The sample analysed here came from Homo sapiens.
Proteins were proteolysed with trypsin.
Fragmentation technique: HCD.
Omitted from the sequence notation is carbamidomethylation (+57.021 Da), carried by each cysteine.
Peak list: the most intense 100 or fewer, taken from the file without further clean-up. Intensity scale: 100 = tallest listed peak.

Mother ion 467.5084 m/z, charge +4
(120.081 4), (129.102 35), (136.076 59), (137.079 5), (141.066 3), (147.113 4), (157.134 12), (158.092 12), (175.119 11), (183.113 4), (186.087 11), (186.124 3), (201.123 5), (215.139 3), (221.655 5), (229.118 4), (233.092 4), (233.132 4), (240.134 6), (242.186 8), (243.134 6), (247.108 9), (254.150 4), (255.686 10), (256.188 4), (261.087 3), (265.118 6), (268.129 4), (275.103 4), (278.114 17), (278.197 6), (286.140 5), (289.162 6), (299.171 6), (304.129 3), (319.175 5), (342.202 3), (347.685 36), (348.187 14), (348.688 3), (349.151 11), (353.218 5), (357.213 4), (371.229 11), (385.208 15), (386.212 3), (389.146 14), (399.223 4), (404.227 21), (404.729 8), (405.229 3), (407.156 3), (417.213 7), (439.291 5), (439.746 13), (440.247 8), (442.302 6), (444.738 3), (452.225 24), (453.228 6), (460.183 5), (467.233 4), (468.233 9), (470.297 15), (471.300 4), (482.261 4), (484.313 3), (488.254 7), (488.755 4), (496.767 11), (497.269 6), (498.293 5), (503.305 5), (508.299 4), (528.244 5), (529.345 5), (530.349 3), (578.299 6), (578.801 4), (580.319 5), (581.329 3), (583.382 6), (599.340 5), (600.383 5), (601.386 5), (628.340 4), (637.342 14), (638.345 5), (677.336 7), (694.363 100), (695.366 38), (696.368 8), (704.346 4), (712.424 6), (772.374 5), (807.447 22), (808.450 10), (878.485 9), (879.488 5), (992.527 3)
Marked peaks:
- y1, 175.119
- y2, 289.162
- y3, 452.225
- y4, 580.319
- y5, 637.342
- y5++, 319.175
- y6, 694.363
- y6++, 347.685
- y7, 807.447
- y7++, 404.227
- y8, 878.485
- y8++, 439.746
- y9, 992.527
- y9++, 496.767
- y10++, 578.299
- b2, 242.186
- b3, 371.229
- b4, 470.297
- b5, 583.382
- b6, 712.424
- y1-NH3, 158.092
- y6-NH3, 677.336
- y9-NH3++, 488.254
- b3-H2O, 353.218
- a4, 442.302
- internal-NA, 186.087
- internal-GK, 186.124
- internal-EV-CO, 201.123
- internal-LE-CO, 215.139
- internal-EV, 229.118
- internal-LE, 243.134
- internal-YN, 278.114
- internal-NAI, 299.171
- internal-EVL, 342.202
- internal-YNA, 349.151
- internal-KEV, 357.213
- internal-EYN-H2O, 389.146
- internal-EYN, 407.156
- Y immonium, 136.076
- Y immonium 13C, 137.079
- y6++ 13C, 348.187
- y6++ 13C2, 348.688
- y7++ 13C, 404.729
- y7++ 13C2, 405.229
- y8++ 13C, 440.247
- y3 13C, 453.228
- b4 13C, 471.300
- y9-NH3++ 13C, 488.755
- y9++ 13C, 497.269
- y10++ 13C, 578.801
- y5 13C, 638.345
- y6 13C, 695.366
- y6 13C2, 696.368
- y7 13C, 808.450
- y8 13C, 879.488
Suggested sequence: LKEVLEYNAIGGKYNR
Match confidence: 99%
PTMs: none; Chemical formula: C84H135N23O25; Intensity explained: 72%; Cleavages seen: 14 of 15; Source protein: Farnesyl pyrophosphate synthase (FDPS, P14324); Protein's organism: Homo sapiens; Measured neutral mass: 1866.004 Da